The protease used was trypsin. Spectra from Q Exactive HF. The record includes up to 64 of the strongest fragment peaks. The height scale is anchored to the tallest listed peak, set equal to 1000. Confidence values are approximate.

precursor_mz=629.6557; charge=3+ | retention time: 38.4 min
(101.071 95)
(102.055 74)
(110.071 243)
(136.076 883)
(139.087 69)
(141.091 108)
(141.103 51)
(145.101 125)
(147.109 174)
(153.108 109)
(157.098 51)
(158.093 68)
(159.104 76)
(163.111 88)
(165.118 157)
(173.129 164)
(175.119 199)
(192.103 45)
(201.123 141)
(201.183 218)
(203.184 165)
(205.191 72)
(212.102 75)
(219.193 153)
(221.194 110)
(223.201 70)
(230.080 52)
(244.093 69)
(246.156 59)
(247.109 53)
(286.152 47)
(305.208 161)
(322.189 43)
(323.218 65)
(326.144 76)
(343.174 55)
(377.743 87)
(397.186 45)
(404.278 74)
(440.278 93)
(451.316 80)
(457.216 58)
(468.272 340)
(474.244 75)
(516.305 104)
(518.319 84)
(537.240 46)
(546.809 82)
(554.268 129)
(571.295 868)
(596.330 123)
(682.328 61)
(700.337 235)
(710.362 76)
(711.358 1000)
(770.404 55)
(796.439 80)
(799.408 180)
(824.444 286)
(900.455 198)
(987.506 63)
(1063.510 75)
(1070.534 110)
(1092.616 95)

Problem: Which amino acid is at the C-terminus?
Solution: The residue is arginine (R).

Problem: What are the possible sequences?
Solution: {"[iTRAQ8plex]-YQDLYTVEPNNAR": 0.99}

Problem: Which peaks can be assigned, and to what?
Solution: immonium Q = 101.07, immonium E = 102.06, immonium Y = 136.08, y1-NH3 = 158.09, internal-TV-CO = 173.13, y1 = 175.12, internal-TV = 201.12, internal-PN = 212.10, internal-QD = 244.09, y2 = 246.16, y5++ = 286.15, internal-PNN = 326.14, y3-NH3 = 343.17, internal-PNNA = 397.19, a1 = 440.28, y4-NH3 = 457.22, b1 = 468.27, y4 = 474.24, y5-NH3 = 554.27, y5 = 571.30, b2 = 596.33, y6-H2O = 682.33, y6 = 700.34, b3 = 711.36, y7 = 799.41, b4 = 824.44, y8 = 900.46, b5 = 987.51, y9 = 1063.51, b6-H2O = 1070.53

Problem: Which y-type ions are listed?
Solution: y1, y2, y4, y5, y6, y7, y8 and y9.

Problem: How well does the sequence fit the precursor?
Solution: Error -1.3 ppm vs. calculated m/z 629.6565.